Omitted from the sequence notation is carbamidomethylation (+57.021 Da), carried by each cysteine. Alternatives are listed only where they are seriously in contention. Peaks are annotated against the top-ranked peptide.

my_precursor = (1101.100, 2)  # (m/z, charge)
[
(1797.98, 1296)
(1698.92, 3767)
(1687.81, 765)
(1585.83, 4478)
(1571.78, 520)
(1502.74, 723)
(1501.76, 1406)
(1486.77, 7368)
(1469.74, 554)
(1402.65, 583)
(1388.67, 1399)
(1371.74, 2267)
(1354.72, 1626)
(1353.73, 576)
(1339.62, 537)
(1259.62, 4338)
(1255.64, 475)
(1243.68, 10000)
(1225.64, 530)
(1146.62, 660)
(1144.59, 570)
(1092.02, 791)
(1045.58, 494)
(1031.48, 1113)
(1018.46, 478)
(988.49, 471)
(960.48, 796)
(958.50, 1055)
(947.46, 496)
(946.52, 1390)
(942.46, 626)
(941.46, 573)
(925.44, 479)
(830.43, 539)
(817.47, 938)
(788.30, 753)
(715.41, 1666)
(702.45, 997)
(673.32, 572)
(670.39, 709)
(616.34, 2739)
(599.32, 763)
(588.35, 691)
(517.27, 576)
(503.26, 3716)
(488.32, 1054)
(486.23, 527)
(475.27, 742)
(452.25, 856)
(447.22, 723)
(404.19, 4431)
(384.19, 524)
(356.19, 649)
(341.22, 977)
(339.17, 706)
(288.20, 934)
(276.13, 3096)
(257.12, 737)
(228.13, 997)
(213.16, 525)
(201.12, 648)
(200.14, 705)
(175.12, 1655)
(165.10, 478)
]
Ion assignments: 175.12 y1+; 200.14 internal QV-CO; 201.12 internal TV; 213.16 internal VL; 228.13 internal QV; 257.12 internal QQ; 276.13 b2+; 288.20 y2+; 341.22 internal QVL; 356.19 internal QQV; 404.19 b3+; 475.27 a4+; 486.23 b4-NH3+; 503.26 b4+; 588.35 a5+; 599.32 b5-NH3+; 616.34 b5+; 702.45 y6+; 715.41 b6+; 817.47 y7+; 830.43 b7+; 941.46 b8-NH3+; 942.46 b8-NH3+ isotope; 946.52 y8+; 958.50 b8+; 1045.58 y9+; 1243.68 y11+; 1353.73 y12-H2O+; 1354.72 y12-NH3+; 1371.74 y12+; 1469.74 y13-NH3+; 1486.77 y13+; 1585.83 y14+; 1698.92 y15+; 1797.98 y16+
Rank 1: FQQVLVDQPTVQ[Deamidated]DTISILR (probable)
Mods: deamidation on Q12
Formula: C98H161N25O32
Calculated mass: 2200.1739 Da
Share of listed intensity explained: 73%
Cleavages seen: 13 of 18
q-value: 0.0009
Measured neutral mass: 2200.185 Da

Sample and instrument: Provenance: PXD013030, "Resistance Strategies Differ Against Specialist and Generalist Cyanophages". Sample conditions: organism: Synechococcus; treatment: cyanophage infection. Digestion of the proteins employed trypsin. The fragmentation method was HCD, and the measurements were made on Q Exactive.